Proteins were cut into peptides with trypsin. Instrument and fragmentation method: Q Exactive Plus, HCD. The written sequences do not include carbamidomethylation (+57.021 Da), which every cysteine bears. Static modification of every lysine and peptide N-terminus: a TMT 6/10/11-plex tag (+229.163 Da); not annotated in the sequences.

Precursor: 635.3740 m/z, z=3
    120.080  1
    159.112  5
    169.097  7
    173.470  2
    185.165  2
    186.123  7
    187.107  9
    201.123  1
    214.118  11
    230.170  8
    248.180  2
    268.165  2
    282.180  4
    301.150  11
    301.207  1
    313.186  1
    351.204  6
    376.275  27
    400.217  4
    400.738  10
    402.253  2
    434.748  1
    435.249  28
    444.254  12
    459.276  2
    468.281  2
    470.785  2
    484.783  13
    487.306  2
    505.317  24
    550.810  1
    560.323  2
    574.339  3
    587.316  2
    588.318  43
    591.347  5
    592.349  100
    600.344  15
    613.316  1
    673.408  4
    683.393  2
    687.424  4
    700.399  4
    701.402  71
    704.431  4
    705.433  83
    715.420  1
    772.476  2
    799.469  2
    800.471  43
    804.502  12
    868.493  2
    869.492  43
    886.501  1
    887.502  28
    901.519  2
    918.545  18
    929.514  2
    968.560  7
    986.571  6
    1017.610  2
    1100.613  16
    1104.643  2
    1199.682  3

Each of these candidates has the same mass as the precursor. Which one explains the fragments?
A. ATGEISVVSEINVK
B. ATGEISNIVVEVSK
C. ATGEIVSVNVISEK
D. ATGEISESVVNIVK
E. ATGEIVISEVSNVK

Option C.

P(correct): 99%
Peak annotations: {"y1": 376.275, "y2": 505.317, "y3": 592.349, "y4": 705.433, "y5": 804.502, "y6": 918.545, "y7": 1017.610, "y8": 1104.643, "b1": 301.207, "b2": 402.253, "b3": 459.276, "b4": 588.318, "b5": 701.402, "b6": 800.471, "b7": 887.502, "b8": 986.571, "b9": 1100.613, "b10": 1199.682, "y2-18": 487.306, "y3-18": 574.339, "y4-18": 687.424, "y6-17": 901.519, "b5-18": 683.393, "b7-18": 869.492, "b8-18": 968.560, "a4": 560.323, "a5": 673.408, "a6": 772.476, "internal-VS-28": 159.112, "internal-VS-18": 169.097, "internal-VN-28": 186.123, "internal-VS": 187.107, "internal-IS": 201.123, "internal-VN": 214.118, "internal-SVN": 301.150, "internal-VNV": 313.186, "internal-VSVN": 400.217, "intact tag": 230.170}